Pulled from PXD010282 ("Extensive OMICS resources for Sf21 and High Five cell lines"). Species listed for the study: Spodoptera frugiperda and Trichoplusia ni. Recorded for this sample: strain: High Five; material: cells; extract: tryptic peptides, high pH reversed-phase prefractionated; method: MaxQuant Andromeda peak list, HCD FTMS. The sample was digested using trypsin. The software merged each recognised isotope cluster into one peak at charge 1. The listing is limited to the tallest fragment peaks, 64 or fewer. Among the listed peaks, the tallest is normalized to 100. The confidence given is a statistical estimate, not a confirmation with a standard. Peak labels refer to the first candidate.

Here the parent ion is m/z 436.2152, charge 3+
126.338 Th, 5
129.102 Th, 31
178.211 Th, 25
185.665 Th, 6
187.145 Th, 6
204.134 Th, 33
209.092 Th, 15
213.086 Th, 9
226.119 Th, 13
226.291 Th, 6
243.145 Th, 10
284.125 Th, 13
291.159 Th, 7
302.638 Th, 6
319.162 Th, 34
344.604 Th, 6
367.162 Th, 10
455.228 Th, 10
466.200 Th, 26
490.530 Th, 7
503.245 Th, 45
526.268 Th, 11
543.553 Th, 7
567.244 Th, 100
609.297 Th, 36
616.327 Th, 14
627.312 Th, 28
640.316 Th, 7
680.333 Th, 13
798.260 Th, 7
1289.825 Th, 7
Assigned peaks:
| m/z | ion |
|---|---|
| 129.102 | y1-H2O |
| 204.134 | y2 |
| 213.086 | int(PD) |
| 226.119 | b2-NH3 |
| 243.145 | b2 |
| 284.125 | y5++ |
| 319.162 | y3 |
| 455.228 | b4 |
| 466.200 | y4 |
| 503.245 | y5-CH4SO |
| 526.268 | b5 |
| 567.244 | y5 |
| 609.297 | b6-H2O |
| 616.327 | y6-CH4SO |
| 627.312 | b6 |
| 680.333 | y6 |
ID: NKPDATLTM[Oxidation]DGK, probability 99%
Elemental formula: C53H91N15O21S | Theoretical neutral mass: 1305.6235 Da | Precursor error: +0.2 ppm | Share of listed intensity explained: 77% | Bonds covered: 8 of 11 | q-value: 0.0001 | Measured neutral mass: 1305.624 Da